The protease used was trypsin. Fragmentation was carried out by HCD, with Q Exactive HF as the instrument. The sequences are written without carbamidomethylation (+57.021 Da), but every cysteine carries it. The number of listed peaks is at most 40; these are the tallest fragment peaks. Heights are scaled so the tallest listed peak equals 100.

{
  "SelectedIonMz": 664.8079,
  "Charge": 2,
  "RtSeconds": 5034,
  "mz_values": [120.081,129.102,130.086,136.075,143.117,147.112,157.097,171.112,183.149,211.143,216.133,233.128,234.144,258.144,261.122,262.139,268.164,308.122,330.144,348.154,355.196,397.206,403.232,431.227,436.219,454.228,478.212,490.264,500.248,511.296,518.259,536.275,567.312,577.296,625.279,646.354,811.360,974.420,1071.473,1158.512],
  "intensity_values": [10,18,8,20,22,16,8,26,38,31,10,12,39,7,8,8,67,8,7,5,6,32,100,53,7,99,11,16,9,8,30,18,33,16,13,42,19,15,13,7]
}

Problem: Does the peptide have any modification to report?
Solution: No reportable modification.

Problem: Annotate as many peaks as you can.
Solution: 147.11 (y1 +K) | 262.14 (y2 +D) | 478.21 (y4 +SE) | 625.28 (y5 +F) | 811.36 (y6 +W) | 974.42 (y7 +Y) | 1071.47 (y8 +P) | 1158.51 (y9 +S) | 171.11 (b2 +VA) | 258.14 (b3 +S) | 355.20 (b4 +P) | 518.26 (b5 +Y) | 129.10 (y1-H2O) | 130.09 (y1-NH3) | 500.25 (b5-H2O) | 143.12 (a2) | 490.26 (a5) | 330.14 (internal-SPY-H2O) | 348.15 (internal-SPY) | 120.08 (imm(F)) | 136.08 (imm(Y))

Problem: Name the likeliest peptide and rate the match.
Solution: VASPYWFSEDK
P(correct): 90%